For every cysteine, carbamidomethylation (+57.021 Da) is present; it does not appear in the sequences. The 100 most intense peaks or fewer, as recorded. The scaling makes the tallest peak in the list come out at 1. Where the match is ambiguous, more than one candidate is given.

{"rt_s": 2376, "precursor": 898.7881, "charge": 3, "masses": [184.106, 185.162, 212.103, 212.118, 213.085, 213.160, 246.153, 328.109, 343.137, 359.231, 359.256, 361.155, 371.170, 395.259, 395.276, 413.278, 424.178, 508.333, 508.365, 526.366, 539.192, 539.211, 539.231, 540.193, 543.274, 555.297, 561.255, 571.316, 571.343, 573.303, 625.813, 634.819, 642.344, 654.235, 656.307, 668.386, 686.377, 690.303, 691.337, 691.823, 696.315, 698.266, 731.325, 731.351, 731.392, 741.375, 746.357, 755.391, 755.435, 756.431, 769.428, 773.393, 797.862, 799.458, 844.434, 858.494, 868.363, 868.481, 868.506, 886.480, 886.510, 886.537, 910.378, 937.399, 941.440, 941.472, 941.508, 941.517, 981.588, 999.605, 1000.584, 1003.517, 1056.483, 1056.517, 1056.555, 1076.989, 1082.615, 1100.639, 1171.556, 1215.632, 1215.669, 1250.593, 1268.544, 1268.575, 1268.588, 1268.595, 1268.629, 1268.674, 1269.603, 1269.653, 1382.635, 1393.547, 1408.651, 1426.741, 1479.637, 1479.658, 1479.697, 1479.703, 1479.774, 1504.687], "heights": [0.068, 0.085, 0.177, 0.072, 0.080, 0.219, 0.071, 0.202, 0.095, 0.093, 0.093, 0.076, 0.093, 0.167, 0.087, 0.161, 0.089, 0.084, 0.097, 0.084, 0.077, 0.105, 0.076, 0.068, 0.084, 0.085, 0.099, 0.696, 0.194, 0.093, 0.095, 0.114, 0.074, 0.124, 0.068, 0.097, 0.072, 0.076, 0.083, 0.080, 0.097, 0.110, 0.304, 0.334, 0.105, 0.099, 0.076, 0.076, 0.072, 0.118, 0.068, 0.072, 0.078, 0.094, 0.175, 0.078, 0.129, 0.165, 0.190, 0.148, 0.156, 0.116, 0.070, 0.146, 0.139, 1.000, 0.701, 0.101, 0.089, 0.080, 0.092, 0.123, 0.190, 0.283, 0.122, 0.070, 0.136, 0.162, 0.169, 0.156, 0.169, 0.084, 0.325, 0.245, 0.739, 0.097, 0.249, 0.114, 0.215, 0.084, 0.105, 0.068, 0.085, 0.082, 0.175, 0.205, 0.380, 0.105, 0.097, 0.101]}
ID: VLLSICSLLTDPNPDDPLCPDIAR
ID confidence: 0.99
Mods: only the fixed ones
Precursor mass error: +0.8 ppm
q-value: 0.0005
Neutral mass: 2693.342 Da
Peak identities: a2 185.162; b2 213.160; y2 246.153; internal SIC 361.155; b4-H2O 395.259; b4 413.278; b5 526.366; internal PNPDD 539.211; y5 571.316; b6-H2O 668.386; y12++ 691.823; y6 731.351; y14++ 797.862; y7 844.434; b8-H2O 868.506; b8 886.510; b9-H2O 981.588; b9 999.605; y9 1056.517; b10-H2O 1082.615; b10 1100.639; y10 1171.556; b11 1215.669; y11-H2O 1250.593; y11 1268.595; y12 1382.635; b13 1426.741; y13 1479.697

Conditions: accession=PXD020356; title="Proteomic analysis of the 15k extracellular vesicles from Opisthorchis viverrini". Sample from Opisthorchis viverrini. The study characterises the proteome of the larger extracellular vesicles (microvesicles pelleting at 15,000 g) released by the liver fluke Opisthorchis viverrini. Vesicles were split into surface-exposed peptides, luminal cargo and membrane-associated proteins, and each fraction was analysed by LC-MS/MS. 15k EVs trypsin-shaved for surface peptides; sonicated to release cargo; pellet solubilised in Triton X-100/SDS for membrane proteins; SDS-PAGE in-gel digestion; Zip-Tip desalting; nanoLC C18 3-40% acetonitrile gradient; TripleTOF 6600 positive-mode IDA. Conditions of this sample: material: extracellular vesicles pelleting at 15,000 g (microvesicles); extract: EV cargo (luminal) proteins. Enzyme: trypsin. Instrument used: TripleTOF 6600.